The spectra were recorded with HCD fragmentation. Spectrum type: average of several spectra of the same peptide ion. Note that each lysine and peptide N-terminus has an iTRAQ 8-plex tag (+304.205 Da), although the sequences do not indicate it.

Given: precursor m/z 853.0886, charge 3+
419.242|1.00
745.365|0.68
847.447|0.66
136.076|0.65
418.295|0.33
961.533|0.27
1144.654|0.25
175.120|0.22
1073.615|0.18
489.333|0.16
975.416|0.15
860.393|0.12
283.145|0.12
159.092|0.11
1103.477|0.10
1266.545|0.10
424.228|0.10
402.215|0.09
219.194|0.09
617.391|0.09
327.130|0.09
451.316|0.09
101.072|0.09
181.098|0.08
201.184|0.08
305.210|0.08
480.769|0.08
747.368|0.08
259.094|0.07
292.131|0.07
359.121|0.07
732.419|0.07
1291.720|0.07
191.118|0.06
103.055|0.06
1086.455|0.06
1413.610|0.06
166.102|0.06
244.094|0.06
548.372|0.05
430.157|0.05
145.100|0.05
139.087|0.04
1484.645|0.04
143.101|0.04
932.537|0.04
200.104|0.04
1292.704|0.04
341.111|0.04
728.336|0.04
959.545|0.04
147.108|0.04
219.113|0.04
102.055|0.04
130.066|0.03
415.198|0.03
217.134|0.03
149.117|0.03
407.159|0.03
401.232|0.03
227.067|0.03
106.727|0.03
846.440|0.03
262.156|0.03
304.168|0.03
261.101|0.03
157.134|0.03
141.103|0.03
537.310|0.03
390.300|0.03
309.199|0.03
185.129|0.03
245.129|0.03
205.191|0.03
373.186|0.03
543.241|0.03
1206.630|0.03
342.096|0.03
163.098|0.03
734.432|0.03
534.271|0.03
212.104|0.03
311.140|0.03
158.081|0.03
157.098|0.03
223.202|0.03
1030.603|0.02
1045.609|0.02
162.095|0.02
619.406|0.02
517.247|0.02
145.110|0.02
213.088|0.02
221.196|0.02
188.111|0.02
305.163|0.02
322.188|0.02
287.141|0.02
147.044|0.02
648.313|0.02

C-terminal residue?
Residue: arginine (R).

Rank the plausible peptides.
LAQDDLLAFYQDDPNDPFR
Assignment confidence: almost certain

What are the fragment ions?
y3 at 419.24, y6 at 745.37, b5 at 847.45, imm(Y) at 136.08, b1 at 418.30, b8 at 1144.65, y1 at 175.12, b7 at 1073.62, b2 at 489.33, y8 at 975.42, y7 at 860.39, internal FY-CO at 283.15, y9 at 1103.48, y10 at 1266.55, y3-NH3 at 402.22, b3 at 617.39, internal DPN at 327.13, imm(Q) at 101.07, cleaved tag at 305.21, internal YQ at 292.13, internal QDD at 359.12, b4 at 732.42, b9 at 1291.72, internal AF-CO at 191.12, y9-NH3 at 1086.46, y11 at 1413.61, internal QD at 244.09, internal AQDD at 430.16, y12 at 1484.65, internal AQ at 200.10, b9 13C at 1292.70, y6-NH3 at 728.34, internal AF at 219.11, internal PF-CO at 217.13, internal YQD at 407.16, y3-H2O at 401.23, internal LA-CO at 157.13, a1 at 390.30, internal LA at 185.13, internal PF at 245.13, y6^2 at 373.19, y9-H2O^2 at 543.24, y4 at 534.27, internal PN at 212.10, internal FY at 311.14, a7 at 1045.61, y4-NH3 at 517.25, internal DP at 213.09, y2-NH3 at 305.16, y2 at 322.19, y5 at 648.31

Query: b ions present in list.
b1, b2, b3, b4, b5, b7, b8 and b9.

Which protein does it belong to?
Lipoprotein NlpI (nlpI, P0AFB1), residues 148 to 166.